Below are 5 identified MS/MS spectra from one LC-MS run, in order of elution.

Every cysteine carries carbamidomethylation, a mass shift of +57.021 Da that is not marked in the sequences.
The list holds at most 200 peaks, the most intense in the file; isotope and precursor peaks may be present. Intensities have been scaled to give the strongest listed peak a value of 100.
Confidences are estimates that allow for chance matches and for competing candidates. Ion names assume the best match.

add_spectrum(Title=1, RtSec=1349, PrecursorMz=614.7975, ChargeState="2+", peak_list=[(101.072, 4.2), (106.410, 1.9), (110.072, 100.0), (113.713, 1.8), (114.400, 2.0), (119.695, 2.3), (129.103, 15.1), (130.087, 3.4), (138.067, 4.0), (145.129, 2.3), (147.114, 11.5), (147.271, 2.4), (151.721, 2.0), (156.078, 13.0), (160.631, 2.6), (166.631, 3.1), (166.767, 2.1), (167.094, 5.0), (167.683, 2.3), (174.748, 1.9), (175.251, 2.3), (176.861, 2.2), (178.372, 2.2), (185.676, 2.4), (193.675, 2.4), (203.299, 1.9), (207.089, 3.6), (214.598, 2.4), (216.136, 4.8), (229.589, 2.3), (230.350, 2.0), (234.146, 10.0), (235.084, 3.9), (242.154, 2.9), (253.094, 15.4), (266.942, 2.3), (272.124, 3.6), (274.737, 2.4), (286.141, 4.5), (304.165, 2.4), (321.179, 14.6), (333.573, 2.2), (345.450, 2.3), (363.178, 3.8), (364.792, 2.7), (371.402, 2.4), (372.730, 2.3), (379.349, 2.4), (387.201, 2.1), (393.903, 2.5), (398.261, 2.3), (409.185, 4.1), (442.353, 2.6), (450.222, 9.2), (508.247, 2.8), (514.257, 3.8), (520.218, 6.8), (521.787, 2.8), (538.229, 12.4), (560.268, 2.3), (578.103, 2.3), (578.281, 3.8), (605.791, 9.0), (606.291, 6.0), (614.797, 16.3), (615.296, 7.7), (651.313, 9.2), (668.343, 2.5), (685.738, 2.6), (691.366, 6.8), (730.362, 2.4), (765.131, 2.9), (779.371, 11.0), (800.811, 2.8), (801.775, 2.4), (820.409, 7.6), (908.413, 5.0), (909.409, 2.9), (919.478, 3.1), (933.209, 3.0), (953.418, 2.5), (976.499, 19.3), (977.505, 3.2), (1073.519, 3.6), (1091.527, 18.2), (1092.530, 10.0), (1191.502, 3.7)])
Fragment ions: Imm-Q at 101.072; Imm-H at 110.072; y_1-H2O at 129.103; y_1-NH3 at 130.087; y_1 at 147.114; y_2-H2O at 216.136; y_2 at 234.146; b_2-H2O at 235.084; b_2 at 253.094; N[Deamidated]GV internal at 272.124; GVE internal at 286.141; y_3 at 321.179; b_4 at 409.185; y_4 at 450.222; b_5-H2O at 520.218; b_5 at 538.229; y_5-H2O at 560.268; y_5 at 578.281; precursor-H2O++ at 605.791; precursor-H2O++ isotope at 606.291; precursor++ at 614.797; precursor++ isotope at 615.296; b_6 at 651.313; y_6 at 691.366; b_7 at 779.371; y_7 at 820.409; b_8 at 908.413; b_8 isotope at 909.409; y_8 at 919.478; y_9 at 976.499; y_9 isotope at 977.505; y_10-H2O at 1073.519; y_10 at 1091.527; y_10 isotope at 1092.530
Candidate: HN[Deamidated]GVELQESSK - 0.99
Error: +5.9 ppm
Species: Homo sapiens

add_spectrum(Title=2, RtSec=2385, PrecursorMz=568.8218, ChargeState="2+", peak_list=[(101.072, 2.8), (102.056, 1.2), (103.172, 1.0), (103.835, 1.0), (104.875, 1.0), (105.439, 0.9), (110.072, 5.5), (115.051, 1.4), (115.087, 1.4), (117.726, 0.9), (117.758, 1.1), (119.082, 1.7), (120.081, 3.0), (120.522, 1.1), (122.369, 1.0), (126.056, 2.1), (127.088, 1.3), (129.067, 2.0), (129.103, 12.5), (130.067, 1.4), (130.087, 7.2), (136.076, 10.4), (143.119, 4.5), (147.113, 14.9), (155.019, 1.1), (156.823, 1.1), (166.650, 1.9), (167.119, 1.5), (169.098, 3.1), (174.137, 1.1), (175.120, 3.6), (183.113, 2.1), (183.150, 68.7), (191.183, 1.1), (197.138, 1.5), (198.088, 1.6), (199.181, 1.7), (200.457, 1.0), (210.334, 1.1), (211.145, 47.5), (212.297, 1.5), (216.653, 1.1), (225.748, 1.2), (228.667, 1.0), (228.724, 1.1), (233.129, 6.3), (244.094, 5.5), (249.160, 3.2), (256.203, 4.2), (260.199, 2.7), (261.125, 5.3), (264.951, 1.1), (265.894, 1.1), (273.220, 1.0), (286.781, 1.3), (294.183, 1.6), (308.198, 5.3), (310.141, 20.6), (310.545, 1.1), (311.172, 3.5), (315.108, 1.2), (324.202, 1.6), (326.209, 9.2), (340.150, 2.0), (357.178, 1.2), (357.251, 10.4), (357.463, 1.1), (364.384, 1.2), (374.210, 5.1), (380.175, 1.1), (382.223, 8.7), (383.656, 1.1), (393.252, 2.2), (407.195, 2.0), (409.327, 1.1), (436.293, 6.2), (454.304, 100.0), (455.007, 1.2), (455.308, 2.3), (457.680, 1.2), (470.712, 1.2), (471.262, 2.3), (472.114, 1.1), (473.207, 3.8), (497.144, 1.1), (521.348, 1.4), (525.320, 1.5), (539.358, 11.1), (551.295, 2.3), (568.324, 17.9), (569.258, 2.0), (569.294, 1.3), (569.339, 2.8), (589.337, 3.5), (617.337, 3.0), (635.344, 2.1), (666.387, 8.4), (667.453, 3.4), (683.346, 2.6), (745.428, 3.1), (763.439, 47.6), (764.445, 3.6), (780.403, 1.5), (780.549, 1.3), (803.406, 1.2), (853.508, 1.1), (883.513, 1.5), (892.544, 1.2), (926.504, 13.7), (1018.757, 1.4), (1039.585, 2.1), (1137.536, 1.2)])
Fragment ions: y_1-H2O at 129.103; y_1-NH3 at 130.087; Imm-Y at 136.076; y_1 at 147.113; a_2 at 183.150; b_2 at 211.145; YP-CO internal at 233.129; y_2 at 260.199; YP internal at 261.125; PPI internal at 308.198; PPD internal at 310.141; y_3 at 357.251; b_3 at 374.210; y_7++ at 382.223; PPDP internal at 407.195; y_4-H2O at 436.293; y_4 at 454.304; y_4 isotope at 455.308; b_4 at 471.262; YPPD internal at 473.207; PPDPPI internal at 617.337; y_6 at 666.387; b_6 at 683.346; y_7-H2O at 745.428; y_7 at 763.439; y_7 isotope at 764.445; b_7 at 780.403; y_8 at 926.504; y_9 at 1039.585
Candidate: PIYPPDPPIK - 0.99
Error: +1.1 ppm
Species: Homo sapiens

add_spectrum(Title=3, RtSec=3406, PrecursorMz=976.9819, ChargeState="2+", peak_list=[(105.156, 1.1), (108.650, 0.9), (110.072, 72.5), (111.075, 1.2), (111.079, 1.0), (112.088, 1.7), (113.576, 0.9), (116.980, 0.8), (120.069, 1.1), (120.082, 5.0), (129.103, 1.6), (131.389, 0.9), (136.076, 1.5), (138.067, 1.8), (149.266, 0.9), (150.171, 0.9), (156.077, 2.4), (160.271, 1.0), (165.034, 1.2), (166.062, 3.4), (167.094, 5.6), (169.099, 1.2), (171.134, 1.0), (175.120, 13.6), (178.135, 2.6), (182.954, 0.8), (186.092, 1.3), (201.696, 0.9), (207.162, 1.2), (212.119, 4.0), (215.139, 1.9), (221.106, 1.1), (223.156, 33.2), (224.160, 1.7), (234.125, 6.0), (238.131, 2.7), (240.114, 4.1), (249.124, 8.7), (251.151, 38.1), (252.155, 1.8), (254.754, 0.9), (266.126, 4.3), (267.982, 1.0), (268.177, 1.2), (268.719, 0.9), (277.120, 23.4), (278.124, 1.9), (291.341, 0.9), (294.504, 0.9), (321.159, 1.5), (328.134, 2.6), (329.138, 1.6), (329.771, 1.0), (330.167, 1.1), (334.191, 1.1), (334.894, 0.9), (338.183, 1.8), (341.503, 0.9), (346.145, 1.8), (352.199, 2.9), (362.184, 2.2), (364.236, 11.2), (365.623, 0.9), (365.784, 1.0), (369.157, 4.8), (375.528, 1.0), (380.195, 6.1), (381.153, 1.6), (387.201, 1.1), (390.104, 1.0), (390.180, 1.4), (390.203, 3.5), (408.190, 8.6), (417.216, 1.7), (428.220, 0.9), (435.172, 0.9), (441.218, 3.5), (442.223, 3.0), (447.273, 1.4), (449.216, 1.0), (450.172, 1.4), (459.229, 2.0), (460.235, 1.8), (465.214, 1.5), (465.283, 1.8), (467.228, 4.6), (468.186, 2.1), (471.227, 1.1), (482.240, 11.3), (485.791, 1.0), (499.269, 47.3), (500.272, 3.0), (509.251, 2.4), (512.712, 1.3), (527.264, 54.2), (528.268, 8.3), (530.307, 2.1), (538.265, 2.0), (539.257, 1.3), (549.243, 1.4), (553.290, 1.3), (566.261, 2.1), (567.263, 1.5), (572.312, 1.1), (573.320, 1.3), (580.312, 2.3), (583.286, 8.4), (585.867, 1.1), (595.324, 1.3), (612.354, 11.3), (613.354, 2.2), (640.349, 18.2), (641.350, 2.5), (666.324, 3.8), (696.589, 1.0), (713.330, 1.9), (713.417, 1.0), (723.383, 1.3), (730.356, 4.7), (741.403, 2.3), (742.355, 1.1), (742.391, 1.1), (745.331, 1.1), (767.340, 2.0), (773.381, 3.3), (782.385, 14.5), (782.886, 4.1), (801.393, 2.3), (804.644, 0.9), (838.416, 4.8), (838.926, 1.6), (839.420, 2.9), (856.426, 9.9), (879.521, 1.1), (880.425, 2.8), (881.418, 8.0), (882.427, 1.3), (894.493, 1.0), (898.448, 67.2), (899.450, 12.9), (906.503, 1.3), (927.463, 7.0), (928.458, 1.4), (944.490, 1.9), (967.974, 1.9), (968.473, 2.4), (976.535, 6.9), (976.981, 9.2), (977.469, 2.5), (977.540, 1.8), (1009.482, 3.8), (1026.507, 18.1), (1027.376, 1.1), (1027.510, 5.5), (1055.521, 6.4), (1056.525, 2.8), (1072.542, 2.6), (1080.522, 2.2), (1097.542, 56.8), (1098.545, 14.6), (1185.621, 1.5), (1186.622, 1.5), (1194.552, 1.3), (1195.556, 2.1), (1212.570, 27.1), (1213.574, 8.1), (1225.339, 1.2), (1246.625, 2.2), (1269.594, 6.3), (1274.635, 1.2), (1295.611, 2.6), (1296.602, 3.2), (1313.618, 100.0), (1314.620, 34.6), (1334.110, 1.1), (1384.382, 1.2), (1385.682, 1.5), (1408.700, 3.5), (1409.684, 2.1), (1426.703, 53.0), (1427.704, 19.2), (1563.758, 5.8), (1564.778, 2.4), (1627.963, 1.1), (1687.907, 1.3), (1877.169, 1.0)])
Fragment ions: Imm-H at 110.072; Imm-H isotope at 111.075; Imm-R-NH3 at 112.088; Imm-F at 120.082; Imm-Y at 136.076; PA internal at 169.099; y_1 at 175.120; IT internal at 215.139; LH-CO internal at 223.156; LH-CO internal isotope at 224.160; a_2 at 249.124; LH internal at 251.151; LH internal isotope at 252.155; b_2 at 277.120; b_2 isotope at 278.124; y_2-NH3 at 321.159; ITD internal at 330.167; HIT-H2O internal at 334.191; y_2 at 338.183; HIT internal at 352.199; ELH-H2O internal at 362.184; LHI internal at 364.236; ELH internal at 380.195; b_3 at 390.203; y_3-NH3 at 408.190; PAFT internal at 417.216; y_8-NH3++ at 441.218; y_4-NH3 at 465.214; LHIT internal at 465.283; HITD internal at 467.228; y_4 at 482.240; a_4 at 499.269; a_4 isotope at 500.272; b_4-H2O at 509.251; b_4 at 527.264; b_4 isotope at 528.268; y_5-NH3 at 566.261; y_5-NH3 isotope at 567.263; y_5 at 583.286; a_5 at 612.354; a_5 isotope at 613.354; b_5 at 640.349; b_5 isotope at 641.350; y_6-NH3 at 713.330; b_6-H2O at 723.383; y_6 at 730.356; b_6 at 741.403; y_14-H2O++ at 773.381; y_14++ at 782.385; y_14++ isotope at 782.886; y_7 at 801.393; b_7-H2O at 838.416; b_7-H2O isotope at 839.420; b_7 at 856.426; y_8-NH3 at 881.418; y_8-NH3 isotope at 882.427; y_8 at 898.448; y_8 isotope at 899.450; b_8 at 927.463; b_8 isotope at 928.458; precursor-H2O++ at 967.974; precursor-H2O++ isotope at 968.473; precursor++ at 976.981; y_9-NH3 at 1009.482; y_9 at 1026.507; y_9 isotope at 1027.510; b_9 at 1055.521; b_9 isotope at 1056.525; y_10-NH3 at 1080.522; y_10 at 1097.542; y_10 isotope at 1098.545; y_11-H2O at 1194.552; y_11 at 1212.570; y_11 isotope at 1213.574; y_12-H2O at 1295.611; y_12-NH3 at 1296.602; y_12 at 1313.618; y_12 isotope at 1314.620; y_13-H2O at 1408.700; y_13-NH3 at 1409.684; y_13 at 1426.703; y_13 isotope at 1427.704; y_14 at 1563.758
Candidate: FELHITDAQPAFTGSYR - 0.99
Error: +3.3 ppm
Species: Homo sapiens

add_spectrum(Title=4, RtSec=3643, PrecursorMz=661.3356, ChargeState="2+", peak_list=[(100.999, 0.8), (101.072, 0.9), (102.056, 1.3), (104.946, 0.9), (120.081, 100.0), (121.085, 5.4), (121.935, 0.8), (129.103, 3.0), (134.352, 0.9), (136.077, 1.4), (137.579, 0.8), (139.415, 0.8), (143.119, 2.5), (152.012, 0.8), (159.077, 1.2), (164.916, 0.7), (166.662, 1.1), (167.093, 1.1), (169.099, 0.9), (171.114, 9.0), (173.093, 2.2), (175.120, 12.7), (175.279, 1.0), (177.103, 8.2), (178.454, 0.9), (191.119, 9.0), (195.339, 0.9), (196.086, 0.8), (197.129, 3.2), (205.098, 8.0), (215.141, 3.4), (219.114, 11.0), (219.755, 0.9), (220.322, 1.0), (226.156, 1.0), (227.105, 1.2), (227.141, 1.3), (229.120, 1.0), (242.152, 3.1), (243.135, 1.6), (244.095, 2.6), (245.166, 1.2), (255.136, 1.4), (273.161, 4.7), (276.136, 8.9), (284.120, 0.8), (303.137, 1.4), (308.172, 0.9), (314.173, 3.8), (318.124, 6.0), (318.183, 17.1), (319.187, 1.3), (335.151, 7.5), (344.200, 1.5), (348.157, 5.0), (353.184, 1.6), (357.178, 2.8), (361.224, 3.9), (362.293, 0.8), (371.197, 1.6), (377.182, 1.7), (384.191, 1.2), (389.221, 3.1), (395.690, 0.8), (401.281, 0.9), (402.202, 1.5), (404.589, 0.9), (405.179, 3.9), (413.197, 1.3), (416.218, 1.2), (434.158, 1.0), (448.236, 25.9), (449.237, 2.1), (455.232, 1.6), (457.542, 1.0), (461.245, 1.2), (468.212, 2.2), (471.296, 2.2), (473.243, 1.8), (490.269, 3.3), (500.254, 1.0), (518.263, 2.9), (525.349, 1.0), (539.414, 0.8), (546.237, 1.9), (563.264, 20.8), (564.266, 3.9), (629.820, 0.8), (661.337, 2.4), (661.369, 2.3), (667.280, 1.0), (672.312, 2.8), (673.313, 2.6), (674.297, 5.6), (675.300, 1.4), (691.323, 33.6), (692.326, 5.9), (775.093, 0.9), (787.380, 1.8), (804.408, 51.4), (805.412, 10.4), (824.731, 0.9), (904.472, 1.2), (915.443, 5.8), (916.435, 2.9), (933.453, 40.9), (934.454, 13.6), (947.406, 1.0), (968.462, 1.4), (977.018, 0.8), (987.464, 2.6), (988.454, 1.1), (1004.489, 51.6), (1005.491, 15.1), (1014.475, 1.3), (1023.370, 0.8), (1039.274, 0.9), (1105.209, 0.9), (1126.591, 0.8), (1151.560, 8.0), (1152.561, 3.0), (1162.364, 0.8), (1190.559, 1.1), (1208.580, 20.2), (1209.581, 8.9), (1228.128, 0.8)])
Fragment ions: Imm-Q at 101.072; Imm-E at 102.056; Imm-F at 120.081; Imm-F isotope at 121.085; a_2 at 143.119; b_2 at 171.114; y_1 at 175.120; GF-CO internal at 177.103; FA-CO internal at 191.119; GF internal at 205.098; EL-CO internal at 215.141; FA internal at 219.114; DL internal at 229.120; LQ internal at 242.152; EL internal at 243.135; QD internal at 244.095; GFA internal at 276.136; AEL internal at 314.173; y_2-NH3 at 318.124; b_3 at 318.183; b_3 isotope at 319.187; y_2 at 335.151; FAE internal at 348.157; ELQ-H2O internal at 353.184; LQD internal at 357.178; a_4 at 361.224; ELQ internal at 371.197; b_4 at 389.221; GFAE internal at 405.179; y_3 at 448.236; y_3 isotope at 449.237; FAEL internal at 461.245; a_5 at 490.269; b_5-H2O at 500.254; b_5 at 518.263; y_4-NH3 at 546.237; y_4 at 563.264; y_4 isotope at 564.266; precursor++ at 661.337; y_5-NH3 at 674.297; y_5-NH3 isotope at 675.300; y_5 at 691.323; y_5 isotope at 692.326; y_6-NH3 at 787.380; y_6 at 804.408; y_6 isotope at 805.412; y_7-H2O at 915.443; y_7 at 933.453; y_7 isotope at 934.454; y_8-NH3 at 987.464; y_8 at 1004.489; y_8 isotope at 1005.491; y_9 at 1151.560; y_9 isotope at 1152.561; y_10-H2O at 1190.559; y_10 at 1208.580; y_10 isotope at 1209.581
Candidate: LGFAELQDLCR - 0.99
Error: +5.3 ppm
Species: Homo sapiens

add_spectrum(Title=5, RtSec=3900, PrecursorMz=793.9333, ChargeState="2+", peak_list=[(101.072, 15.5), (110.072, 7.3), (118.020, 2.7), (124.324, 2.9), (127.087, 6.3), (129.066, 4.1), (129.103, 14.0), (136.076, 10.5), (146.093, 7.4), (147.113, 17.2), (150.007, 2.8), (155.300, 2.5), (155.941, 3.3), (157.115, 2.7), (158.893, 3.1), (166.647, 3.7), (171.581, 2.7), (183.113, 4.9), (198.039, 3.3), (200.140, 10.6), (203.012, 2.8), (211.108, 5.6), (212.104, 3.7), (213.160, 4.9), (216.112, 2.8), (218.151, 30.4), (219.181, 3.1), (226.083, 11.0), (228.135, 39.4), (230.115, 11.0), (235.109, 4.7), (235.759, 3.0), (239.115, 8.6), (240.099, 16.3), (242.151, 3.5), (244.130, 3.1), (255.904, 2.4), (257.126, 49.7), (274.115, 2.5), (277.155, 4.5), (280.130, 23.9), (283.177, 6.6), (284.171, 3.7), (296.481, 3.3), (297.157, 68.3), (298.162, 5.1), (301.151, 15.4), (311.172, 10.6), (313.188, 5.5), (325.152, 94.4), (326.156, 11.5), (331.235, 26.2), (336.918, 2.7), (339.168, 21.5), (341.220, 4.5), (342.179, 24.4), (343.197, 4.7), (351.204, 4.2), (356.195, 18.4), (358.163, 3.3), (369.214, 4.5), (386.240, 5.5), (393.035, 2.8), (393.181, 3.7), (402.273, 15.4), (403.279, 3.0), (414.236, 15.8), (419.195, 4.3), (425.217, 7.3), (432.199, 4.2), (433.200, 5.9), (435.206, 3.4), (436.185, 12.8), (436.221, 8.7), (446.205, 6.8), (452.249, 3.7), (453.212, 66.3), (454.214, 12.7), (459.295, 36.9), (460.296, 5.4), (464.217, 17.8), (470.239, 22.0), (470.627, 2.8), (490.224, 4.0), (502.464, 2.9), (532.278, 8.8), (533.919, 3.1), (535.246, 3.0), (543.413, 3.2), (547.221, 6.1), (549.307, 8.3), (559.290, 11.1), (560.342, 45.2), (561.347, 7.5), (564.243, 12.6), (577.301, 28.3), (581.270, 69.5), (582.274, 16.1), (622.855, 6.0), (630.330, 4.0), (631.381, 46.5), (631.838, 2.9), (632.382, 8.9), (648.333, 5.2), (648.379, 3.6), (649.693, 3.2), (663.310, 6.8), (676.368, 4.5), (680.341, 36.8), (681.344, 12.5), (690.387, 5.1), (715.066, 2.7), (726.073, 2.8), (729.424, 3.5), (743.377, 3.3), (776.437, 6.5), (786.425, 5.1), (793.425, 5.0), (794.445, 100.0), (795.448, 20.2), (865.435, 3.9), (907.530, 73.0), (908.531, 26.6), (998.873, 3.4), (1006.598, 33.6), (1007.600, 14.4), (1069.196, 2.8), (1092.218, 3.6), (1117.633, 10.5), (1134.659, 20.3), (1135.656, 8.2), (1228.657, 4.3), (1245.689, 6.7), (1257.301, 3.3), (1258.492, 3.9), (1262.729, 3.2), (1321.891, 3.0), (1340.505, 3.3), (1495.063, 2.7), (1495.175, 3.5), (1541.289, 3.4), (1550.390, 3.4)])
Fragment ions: Imm-Q at 101.072; GA internal at 129.066; y_1-H2O at 129.103; Imm-Y at 136.076; y_1 at 147.113; y_2-H2O at 200.140; ATG-H2O internal at 212.104; VI internal at 213.160; y_2 at 218.151; b_2 at 226.083; VQ internal at 228.135; ATG internal at 230.115; YA internal at 235.109; GAL internal at 242.151; QQ internal at 257.126; IY internal at 277.155; a_3 at 297.157; a_3 isotope at 298.162; ATGA internal at 301.151; GALA internal at 313.188; b_3 at 325.152; b_3 isotope at 326.156; y_3 at 331.235; QVI internal at 341.220; NVQ internal at 342.179; TGAL internal at 343.197; VQQ internal at 356.195; YATG internal at 393.181; y_4 at 402.273; y_4 isotope at 403.279; a_4 at 425.217; b_4-NH3 at 436.185; b_4 at 453.212; b_4 isotope at 454.214; y_5 at 459.295; y_5 isotope at 460.296; NVQQ internal at 470.239; y_6 at 560.342; y_6 isotope at 561.347; b_5-NH3 at 564.243; b_5 at 581.270; b_5 isotope at 582.274; y_12-H2O++ at 622.855; y_7 at 631.381; y_7 isotope at 632.382; b_6-NH3 at 663.310; b_6 at 680.341; b_6 isotope at 681.344; y_8-H2O at 776.437; y_9 at 907.530; y_9 isotope at 908.531; y_10 at 1006.598; y_10 isotope at 1007.600; y_11-NH3 at 1117.633; y_11 at 1134.659; y_11 isotope at 1135.656; y_12-NH3 at 1245.689
Candidate: [Gln->pyro-Glu]-QNVQQVIYATGALAK - 0.99
Error: +3.6 ppm
Species: Homo sapiens

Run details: This sample is of Homo sapiens origin. Experimental condition: clinical group: histologically normal; time: adult; material: heart; extract: basic reversed-phase peptide fractionation; method: basic reversed-phase fractionation, LTQ Orbitrap Velos; fraction: 20. The data were collected using HCD fragmentation.